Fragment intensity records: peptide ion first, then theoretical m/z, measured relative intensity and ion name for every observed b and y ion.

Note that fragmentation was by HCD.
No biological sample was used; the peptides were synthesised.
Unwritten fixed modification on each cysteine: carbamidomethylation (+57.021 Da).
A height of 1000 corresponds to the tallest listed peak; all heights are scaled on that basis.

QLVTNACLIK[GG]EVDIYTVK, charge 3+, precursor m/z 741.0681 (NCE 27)
147.113 ... 210 [y1] / 242.150 ... 410 [b2] / 246.181 ... 110 [y2] / 341.218 ... 180 [b3] / 347.229 ... 200 [y3]
510.292 ... 310 [y4] / 556.309 ... 30 [b5] / 604.830 ... 420 [y9++] / 623.376 ... 200 [y5] / 627.346 ... 90 [b6]
661.372 ... 230 [y10++] / 717.914 ... 60 [y11++] / 738.403 ... 520 [y6] / 742.401 ... 1000 [b12++] / 787.377 ... 40 [b7]
797.929 ... 70 [y12++] / 833.448 ... 90 [y13++] / 837.472 ... 460 [y7] / 890.469 ... 100 [y14++] / 900.461 ... 80 [b8]
940.993 ... 130 [y15++] / 966.514 ... 680 [y8] / 990.527 ... 100 [y16++] / 1013.545 ... 130 [b9] / 1208.652 ... 340 [y9]
1321.736 ... 130 [y10] / 1434.820 ... 60 [y11]

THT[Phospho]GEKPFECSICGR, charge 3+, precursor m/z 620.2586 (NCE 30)
175.119 ... 80 [y1] / 232.140 ... 100 [y2] / 239.114 ... 160 [b2] / 376.663 ... 110 [y6++] / 392.171 ... 420 [y3]
505.255 ... 600 [y4] / 563.244 ... 870 [y9++] / 592.287 ... 950 [y5] / 627.292 ... 200 [y10++] / 691.813 ... 60 [y11++]
720.324 ... 510 [y12++] / 752.318 ... 1000 [y6] / 881.360 ... 570 [y7] / 1028.429 ... 230 [y8] / 1125.482 ... 490 [y9]

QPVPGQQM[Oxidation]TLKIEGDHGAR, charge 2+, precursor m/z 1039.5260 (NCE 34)
175.119 ... 90 [y1] / 226.119 ... 80 [b2] / 303.178 ... 80 [y3] / 325.187 ... 270 [b3] / 422.240 ... 20 [b4]
440.236 ... 1000 [y4] / 479.261 ... 50 [b5] / 555.263 ... 20 [y5] / 612.285 ... 210 [y6] / 736.370 ... 20 [y13++]
741.327 ... 190 [y7] / 800.399 ... 20 [y14++] / 828.910 ... 20 [y15++] / 854.411 ... 210 [y8] / 877.436 ... 390 [y16++]
926.970 ... 30 [y17++] / 975.497 ... 20 [y18++] / 982.506 ... 220 [y9] / 1095.591 ... 120 [y10] / 1196.638 ... 140 [y11]
1343.674 ... 20 [y12] / 1471.732 ... 30 [y13] / 1753.865 ... 50 [y16]

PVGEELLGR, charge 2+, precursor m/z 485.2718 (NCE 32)
175.119 ... 20 [y1] / 197.128 ... 130 [b2] / 232.140 ... 40 [y2] / 254.150 ... 40 [b3] / 345.224 ... 40 [y3]
383.193 ... 20 [b4] / 458.309 ... 60 [y4] / 587.351 ... 110 [y5] / 716.394 ... 60 [y6] / 773.415 ... 1000 [y7]
872.484 ... 400 [y8]

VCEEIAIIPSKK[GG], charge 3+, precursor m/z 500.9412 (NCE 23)
287.171 ... 290 [y4++] / 343.713 ... 70 [y5++] / 389.251 ... 10 [y2] / 476.283 ... 30 [y3] / 518.192 ... 10 [b4]
573.336 ... 1000 [y4] / 631.276 ... 40 [b5] / 686.420 ... 80 [y5] / 701.374 ... 10 [y11++] / 702.313 ... 310 [b6]
799.504 ... 30 [y6] / 815.397 ... 500 [b7] / 928.481 ... 30 [b8]

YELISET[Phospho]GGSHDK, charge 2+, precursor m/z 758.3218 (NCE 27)
147.113 ... 100 [y1] / 262.140 ... 60 [y2] / 293.113 ... 840 [b2] / 399.199 ... 60 [y3] / 406.197 ... 810 [b3]
499.185 ... 50 [y9++] / 519.281 ... 150 [b4] / 555.727 ... 100 [y10++] / 600.274 ... 230 [y6] / 612.269 ... 320 [y11++]
676.790 ... 100 [y12++] / 910.330 ... 80 [y8] / 997.362 ... 1000 [y9] / 1110.446 ... 370 [y10] / 1223.530 ... 250 [y11]

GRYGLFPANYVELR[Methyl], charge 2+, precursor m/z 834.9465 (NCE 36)
189.135 ... 790 [y1] / 214.130 ... 160 [b2] / 302.219 ... 930 [y2] / 377.193 ... 50 [b3] / 434.215 ... 40 [b4]
488.267 ... 60 [y8++] / 488.754 ... 40 [b9++] / 547.299 ... 110 [b5] / 561.801 ... 40 [y9++] / 570.285 ... 190 [b10++]
693.393 ... 70 [y5] / 694.367 ... 350 [b6] / 807.436 ... 60 [y6] / 862.457 ... 110 [b8] / 878.473 ... 120 [y7]
975.526 ... 1000 [y8] / 976.500 ... 570 [b9] / 1122.594 ... 360 [y9] / 1139.563 ... 260 [b10] / 1235.678 ... 50 [y10]
1238.632 ... 40 [b11] / 1292.700 ... 200 [y11] / 1367.674 ... 600 [b12] / 1455.763 ... 250 [y12] / 1480.758 ... 60 [b13]

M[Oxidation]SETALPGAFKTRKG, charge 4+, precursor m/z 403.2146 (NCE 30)
204.134 ... 20 [y2] / 235.075 ... 60 [b2] / 295.193 ... 10 [y5++] / 321.191 ... 290 [y9+++] / 360.235 ... 20 [y3]
364.117 ... 50 [b3] / 368.727 ... 50 [y6++] / 404.245 ... 70 [y7++] / 432.756 ... 280 [y8++] / 461.283 ... 120 [y4]
465.165 ... 50 [b4] / 481.283 ... 1000 [y9++] / 536.202 ... 90 [b5] / 537.825 ... 20 [y10++] / 589.378 ... 110 [y5]
736.446 ... 80 [y6] / 807.484 ... 40 [y7] / 864.505 ... 120 [y8]

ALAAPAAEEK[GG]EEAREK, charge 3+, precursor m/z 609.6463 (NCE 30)
185.128 ... 210 [b2] / 256.166 ... 180 [b3] / 327.203 ... 30 [b4] / 432.257 ... 10 [y3] / 503.294 ... 20 [y4]
631.305 ... 10 [y9++] / 632.336 ... 20 [y5] / 666.823 ... 70 [y10++] / 702.342 ... 60 [y11++] / 750.868 ... 1000 [y12++]
761.379 ... 30 [y6] / 786.387 ... 230 [y13++] / 821.905 ... 590 [y14++] / 878.447 ... 10 [y15++] / 1003.517 ... 20 [y7]
1132.559 ... 20 [y8] / 1261.602 ... 20 [y9] / 1332.639 ... 20 [y10] / 1403.676 ... 10 [y11]

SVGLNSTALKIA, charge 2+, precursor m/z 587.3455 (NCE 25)
187.108 ... 610 [b2] / 203.139 ... 430 [y2] / 244.129 ... 450 [b3] / 331.234 ... 460 [y3] / 357.213 ... 210 [b4]
444.318 ... 90 [y4] / 471.256 ... 130 [b5] / 486.280 ... 310 [b10++] / 494.295 ... 90 [y10++] / 515.355 ... 160 [y5]
542.822 ... 430 [b11++] / 543.830 ... 50 [y11++] / 616.403 ... 170 [y6] / 659.336 ... 50 [b7] / 703.435 ... 280 [y7]
730.373 ... 100 [b8] / 817.478 ... 680 [y8] / 843.457 ... 380 [b9] / 930.562 ... 110 [y9] / 971.552 ... 490 [b10]
987.583 ... 1000 [y10]

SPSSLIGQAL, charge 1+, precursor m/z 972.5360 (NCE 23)
272.124 ... 20 [b3] / 331.198 ... 30 [y3] / 359.156 ... 30 [b4] / 388.219 ... 30 [y4] / 472.240 ... 360 [b5]
501.303 ... 240 [y5] / 585.324 ... 950 [b6] / 614.387 ... 80 [y6] / 642.346 ... 220 [b7] / 701.419 ... 60 [y7]
770.404 ... 760 [b8] / 788.451 ... 50 [y8] / 841.441 ... 1000 [b9] / 885.504 ... 20 [y9]

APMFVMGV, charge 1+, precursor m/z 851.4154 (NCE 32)
169.097 ... 230 [b2] / 175.108 ... 40 [y2] / 300.138 ... 540 [b3] / 306.148 ... 210 [y3] / 405.217 ... 50 [y4]
447.206 ... 1000 [b4] / 546.274 ... 900 [b5] / 552.285 ... 30 [y5] / 677.315 ... 170 [b6] / 734.336 ... 70 [b7]

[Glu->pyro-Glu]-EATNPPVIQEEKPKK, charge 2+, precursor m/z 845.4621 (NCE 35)
147.113 ... 60 [y1] / 183.076 ... 40 [b2] / 275.208 ... 40 [y2] / 284.124 ... 100 [b3] / 372.261 ... 310 [y3]
398.167 ... 300 [b4] / 495.220 ... 80 [b5] / 500.355 ... 110 [y4] / 549.830 ... 10 [y9++] / 592.273 ... 20 [b6]
598.356 ... 190 [y10++] / 629.398 ... 70 [y5] / 646.882 ... 1000 [y11++] / 691.341 ... 30 [b7] / 703.904 ... 10 [y12++]
758.441 ... 70 [y6] / 886.499 ... 120 [y7] / 999.583 ... 220 [y8] / 1098.652 ... 60 [y9] / 1195.704 ... 390 [y10]
1292.757 ... 290 [y11]

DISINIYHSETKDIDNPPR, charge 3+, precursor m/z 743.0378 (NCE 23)
229.118 ... 333 [b2] / 316.150 ... 167 [b3] / 483.267 ... 333 [y4] / 786.376 ... 333 [y13++] / 872.923 ... 333 [b15++]
899.940 ... 667 [y15++] / 956.484 ... 167 [b8] / 999.998 ... 1000 [y17++]